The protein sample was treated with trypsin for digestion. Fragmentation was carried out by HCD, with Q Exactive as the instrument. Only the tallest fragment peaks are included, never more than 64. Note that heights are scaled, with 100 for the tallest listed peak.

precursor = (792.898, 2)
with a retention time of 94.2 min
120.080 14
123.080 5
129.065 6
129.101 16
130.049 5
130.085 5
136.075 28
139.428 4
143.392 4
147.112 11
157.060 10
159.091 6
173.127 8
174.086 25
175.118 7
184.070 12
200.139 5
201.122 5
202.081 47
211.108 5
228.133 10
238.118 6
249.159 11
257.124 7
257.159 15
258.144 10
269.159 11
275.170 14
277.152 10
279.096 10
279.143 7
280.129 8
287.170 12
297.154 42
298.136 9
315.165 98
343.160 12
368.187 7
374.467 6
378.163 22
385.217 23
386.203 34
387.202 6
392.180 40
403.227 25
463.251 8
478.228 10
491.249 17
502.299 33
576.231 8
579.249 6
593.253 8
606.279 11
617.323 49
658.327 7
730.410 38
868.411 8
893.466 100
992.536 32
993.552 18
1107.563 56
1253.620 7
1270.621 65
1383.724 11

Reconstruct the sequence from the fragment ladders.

The uncharged mass of the precursor at m/z 792.898 (2+) is 1583.781 Da.

The y series goes from the C-terminus, and its starting value is water plus a proton (19.018):
y1 147.112: +128.094 = K
y2 275.170: +128.058 = Q
y3 403.227: +128.057 = Q
y4 502.299: +99.072 = V
y5 617.323: +115.024 = D
y6 730.410: +113.087 = L/I
y7 893.466: +163.056 = Y
y8 992.536: +99.070 = V
y9 1107.563: +115.027 = D
y10 1270.621: +163.058 = Y
The whole peptide (MH+) lies 314.17 above the last y ion, matching a gap that could be K + W

The b ladder begins at 1.007 (a proton) and is read from the N-terminus:
b2 202.081: +201.074 = a gap that could be N + S
b3 315.165: +113.084 = L/I
b4 478.228: +163.063 = Y
b5 593.253: +115.025 = D

Sequence with mass gaps: <gap 201.074>LYDVYLDVQQK. Leu and Ile weigh the same, so both are written L.

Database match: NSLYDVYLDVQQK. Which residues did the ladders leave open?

Gap 201.074 -> NS (201.075)
Whole peptide: calculated 1583.783 Da, measured 1583.781.

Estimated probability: 0.99
Peak labels: [(129.101, "y1-H2O"), (130.085, "y1-NH3"), (136.075, "Imm-Y"), (147.112, "y1"), (173.127, "SL-CO internal"), (174.086, "a2"), (184.070, "b2-H2O"), (200.139, "VQ-CO internal"), (201.122, "SL internal"), (202.081, "b2"), (228.133, "VQ internal"), (249.159, "LY-CO internal"), (257.124, "QQ internal"), (257.159, "y2-H2O"), (258.144, "y2-NH3"), (275.170, "y2"), (277.152, "LY internal"), (279.096, "YD internal"), (287.170, "a3"), (297.154, "b3-H2O"), (298.136, "b3-NH3"), (315.165, "b3"), (343.160, "DVQ internal"), (378.163, "YDV internal"), (385.217, "y3-H2O"), (386.203, "y3-NH3"), (392.180, "LYD internal"), (403.227, "y3"), (478.228, "b4"), (491.249, "LYDV internal"), (502.299, "y4"), (576.231, "b5-NH3"), (593.253, "b5"), (617.323, "y5"), (730.410, "y6"), (893.466, "y7"), (992.536, "y8"), (1107.563, "y9"), (1270.621, "y10")]